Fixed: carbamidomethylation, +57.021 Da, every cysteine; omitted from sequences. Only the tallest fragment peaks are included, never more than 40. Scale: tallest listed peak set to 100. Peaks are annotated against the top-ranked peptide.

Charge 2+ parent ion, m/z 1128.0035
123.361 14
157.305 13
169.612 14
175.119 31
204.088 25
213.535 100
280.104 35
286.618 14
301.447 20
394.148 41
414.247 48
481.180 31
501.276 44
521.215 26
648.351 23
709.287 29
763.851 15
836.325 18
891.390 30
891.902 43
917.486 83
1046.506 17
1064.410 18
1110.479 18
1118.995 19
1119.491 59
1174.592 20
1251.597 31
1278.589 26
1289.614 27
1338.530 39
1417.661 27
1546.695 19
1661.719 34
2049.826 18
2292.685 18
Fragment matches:
m/z 175.12: y1
m/z 280.10: b2
m/z 394.15: b3
m/z 414.25: y4
m/z 481.18: b4
m/z 501.28: y5
m/z 648.35: y6
m/z 709.29: b6
m/z 917.49: y9
m/z 1046.51: y10
m/z 1064.41: b9-NH3
m/z 1119.00: p-H2O²⁺
m/z 1119.49: p-NH3²⁺
m/z 1174.59: y11
m/z 1289.61: y12
m/z 1338.53: b11
m/z 1417.66: y13
m/z 1546.70: y14
m/z 1661.72: y15
Peptide: [+27.9949]-NHNSIDEQDQEPTAFSPAAR [85%]
Modified residues: formylation on the N-terminus
Monoisotopic mass: 2253.9887 Da
Mass error: +1.7 ppm
Explained intensity: 59%
Backbone bonds with an ion: 14 of 19
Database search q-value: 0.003
Precursor neutral mass: 2253.992 Da

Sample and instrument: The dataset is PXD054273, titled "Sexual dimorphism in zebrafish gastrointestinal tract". Sample origin: Danio rerio. The sample: material: gastrointestinal tract. The peptides come from proteins digested with trypsin. Instrument: Q Exactive HF, HCD.